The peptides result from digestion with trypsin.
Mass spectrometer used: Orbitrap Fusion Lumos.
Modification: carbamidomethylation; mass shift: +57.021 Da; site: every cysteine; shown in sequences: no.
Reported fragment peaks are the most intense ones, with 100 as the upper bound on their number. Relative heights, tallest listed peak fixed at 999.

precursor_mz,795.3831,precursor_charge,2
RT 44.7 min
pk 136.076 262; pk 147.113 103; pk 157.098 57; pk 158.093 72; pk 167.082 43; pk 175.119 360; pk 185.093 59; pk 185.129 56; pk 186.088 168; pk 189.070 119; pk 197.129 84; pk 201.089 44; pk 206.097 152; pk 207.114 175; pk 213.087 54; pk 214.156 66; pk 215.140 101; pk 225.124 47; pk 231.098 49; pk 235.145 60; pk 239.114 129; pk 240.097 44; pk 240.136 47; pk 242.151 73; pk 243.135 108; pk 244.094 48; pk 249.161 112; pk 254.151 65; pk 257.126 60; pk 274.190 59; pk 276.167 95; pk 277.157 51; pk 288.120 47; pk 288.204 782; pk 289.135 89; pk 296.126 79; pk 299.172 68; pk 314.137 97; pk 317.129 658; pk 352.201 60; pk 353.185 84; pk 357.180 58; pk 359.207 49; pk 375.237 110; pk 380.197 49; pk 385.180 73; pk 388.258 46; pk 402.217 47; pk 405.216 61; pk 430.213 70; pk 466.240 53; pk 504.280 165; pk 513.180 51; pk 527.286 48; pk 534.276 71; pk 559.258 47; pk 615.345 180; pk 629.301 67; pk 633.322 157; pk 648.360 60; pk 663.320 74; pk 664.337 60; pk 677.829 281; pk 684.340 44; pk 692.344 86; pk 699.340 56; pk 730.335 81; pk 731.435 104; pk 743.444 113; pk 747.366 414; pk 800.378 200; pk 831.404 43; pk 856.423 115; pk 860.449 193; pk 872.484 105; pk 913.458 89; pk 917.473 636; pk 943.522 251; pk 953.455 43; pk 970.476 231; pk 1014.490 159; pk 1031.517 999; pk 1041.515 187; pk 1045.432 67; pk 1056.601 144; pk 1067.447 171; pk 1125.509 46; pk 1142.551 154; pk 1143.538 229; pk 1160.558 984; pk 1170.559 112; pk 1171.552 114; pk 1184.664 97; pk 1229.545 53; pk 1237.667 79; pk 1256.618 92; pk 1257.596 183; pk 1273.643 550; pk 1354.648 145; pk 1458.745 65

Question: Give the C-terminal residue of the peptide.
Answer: Arginine, R.

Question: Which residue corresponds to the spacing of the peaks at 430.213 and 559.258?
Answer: Difference 129.045, in line with glutamate (E) (residue mass 129.043).

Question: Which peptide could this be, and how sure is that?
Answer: MGQLENGLNEETVR
Match probability: 99%

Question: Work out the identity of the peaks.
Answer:
mz,ion
175.12,y1
274.19,y2
375.24,y3
504.28,y4
633.32,y5
747.37,y6
860.45,y7
917.47,y8
1031.52,y9
1160.56,y10
1273.64,y11
189.07,b2
317.13,b3
430.21,b4
559.26,b5
158.09,y1-NH3
730.34,y6-NH3
1014.49,y9-NH3
1142.55,y10-H2O
1143.54,y10-NH3
1256.62,y11-NH3
692.34,y12-H2O^2
289.14,a3
402.22,a4
186.09,int GQ
213.09,int ET-H2O
214.16,int QL-CO
215.14,int LE-CO
225.12,int LE-H2O
231.10,int ET
242.15,int QL
243.14,int LE
244.09,int EN
299.17,int GQL
357.18,int LEN

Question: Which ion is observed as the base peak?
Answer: m/z 1031.517 = y9; the last 9 residues (NGLNEETVR), charge 1+.

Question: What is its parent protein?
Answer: Plasma serine protease inhibitor isoform X1 (SERPINA5, A0A6J2B1I8), residues 290 to 303.

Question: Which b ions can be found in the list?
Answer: b2, b3, b4 and b5.